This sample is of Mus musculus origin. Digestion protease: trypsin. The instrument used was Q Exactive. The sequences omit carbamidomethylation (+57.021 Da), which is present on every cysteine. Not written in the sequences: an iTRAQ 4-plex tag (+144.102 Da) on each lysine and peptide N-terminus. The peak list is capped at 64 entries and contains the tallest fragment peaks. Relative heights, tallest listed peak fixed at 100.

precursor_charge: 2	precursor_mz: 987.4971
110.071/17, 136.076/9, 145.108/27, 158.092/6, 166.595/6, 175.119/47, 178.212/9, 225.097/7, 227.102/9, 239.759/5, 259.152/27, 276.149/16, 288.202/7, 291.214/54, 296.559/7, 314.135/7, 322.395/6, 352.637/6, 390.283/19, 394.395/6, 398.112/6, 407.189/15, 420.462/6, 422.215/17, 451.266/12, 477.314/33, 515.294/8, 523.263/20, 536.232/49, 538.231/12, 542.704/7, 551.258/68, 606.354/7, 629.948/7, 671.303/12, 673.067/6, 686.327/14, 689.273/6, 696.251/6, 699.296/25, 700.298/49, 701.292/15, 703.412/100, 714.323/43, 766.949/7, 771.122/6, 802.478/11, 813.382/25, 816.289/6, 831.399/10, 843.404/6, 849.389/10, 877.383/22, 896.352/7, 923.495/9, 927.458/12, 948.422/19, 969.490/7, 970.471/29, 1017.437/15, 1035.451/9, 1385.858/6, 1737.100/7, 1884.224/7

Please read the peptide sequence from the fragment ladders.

Precursor m/z = 987.4971, charge = 2+, neutral mass = 1972.980 Da.

y series | from C-terminus | start H2O + H+ (19.018):
y1 291.214: +272.196 = K(+144.10)
y2 390.283: +99.069 = V
y3 477.314: +87.031 = S
y4 606.354: +129.040 = E
y5 703.412: +97.058 = P
y6 802.478: +99.066 = V
The last y ion falls 1171.51 short of MH+, which corresponds to a gap that this step does not resolve

b-ion series, N-terminus onward, starting at 1.007 (a proton):
b1 259.152: +258.145 = N with the terminal +144.10
b2 422.215: +163.063 = Y
b3 551.258: +129.043 = E
b4 714.323: +163.065 = Y
b5 877.383: +163.060 = Y
b6 948.422: +71.039 = A
b7 1035.451: +87.029 = S

Joining the ladders at b 1035.451 and y 802.478: 137.07 = H

Record: peptide NYEYYASHVPESVK, matched; mass 1972.977 Da, calculated.

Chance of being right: 0.99
Identified fragments: [(110.071, "immonium H"), (136.076, "immonium Y"), (145.108, "cleaved tag"), (225.097, "internal SH"), (227.102, "internal PE"), (259.152, "b1"), (291.214, "y1"), (314.135, "internal PES"), (390.283, "y2"), (422.215, "b2"), (477.314, "y3"), (523.263, "a3"), (551.258, "b3"), (606.354, "y4"), (686.327, "a4"), (703.412, "y5"), (714.323, "b4"), (802.478, "y6"), (849.389, "a5"), (877.383, "b5"), (948.422, "b6"), (1017.437, "b7-H2O"), (1035.451, "b7")]